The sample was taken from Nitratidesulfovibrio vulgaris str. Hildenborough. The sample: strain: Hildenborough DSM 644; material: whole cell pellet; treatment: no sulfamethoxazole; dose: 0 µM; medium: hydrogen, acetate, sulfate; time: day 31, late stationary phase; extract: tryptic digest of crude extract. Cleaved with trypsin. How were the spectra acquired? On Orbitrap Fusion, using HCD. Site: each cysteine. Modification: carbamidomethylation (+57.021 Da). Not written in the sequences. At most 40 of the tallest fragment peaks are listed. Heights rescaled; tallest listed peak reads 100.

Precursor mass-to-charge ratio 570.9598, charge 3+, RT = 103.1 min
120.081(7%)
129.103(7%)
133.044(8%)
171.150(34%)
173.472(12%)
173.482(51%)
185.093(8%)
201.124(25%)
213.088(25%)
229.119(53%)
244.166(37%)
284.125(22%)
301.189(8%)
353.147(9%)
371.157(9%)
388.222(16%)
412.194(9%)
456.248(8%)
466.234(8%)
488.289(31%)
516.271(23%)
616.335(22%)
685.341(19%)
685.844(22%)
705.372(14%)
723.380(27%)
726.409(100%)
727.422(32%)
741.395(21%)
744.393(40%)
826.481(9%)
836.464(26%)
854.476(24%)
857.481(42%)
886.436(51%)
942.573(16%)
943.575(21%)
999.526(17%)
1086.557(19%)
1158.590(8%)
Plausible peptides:
* IDIPDASLCPLFHGR 99%
Molecular formula: C76H119N21O22S
Theoretical neutral mass: 1709.8559 Da
Intensity explained: 40%
Bond coverage: 7 of 14
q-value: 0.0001
Protein: Phenylalanine--tRNA ligase beta subunit (pheT, Q728S0)
Protein positions: 207-221
Measured neutral mass: 1709.858 Da
Order not fixed by the main ion series: I1-D2, P4-A6, P10-L11, F12-R15
Assignments:
120.081: F immonium
133.044: C(cam) immonium
201.124: a2
229.119: b2
284.125: internal-PDA
371.157: internal-PDAS
516.271: y4
685.341: y12++
685.844: y12++ M+1
726.409: y6
886.436: y7
999.526: y8
1086.557: y9
Probable second peptide in the scan: ESGRPLTILQDLSGPK, 3+, precursor 570.99. Ions: y2 244.166, y3 301.189, y4 388.222, y6 616.335, b7 741.395, y7 744.393, b8 854.476, y8 857.481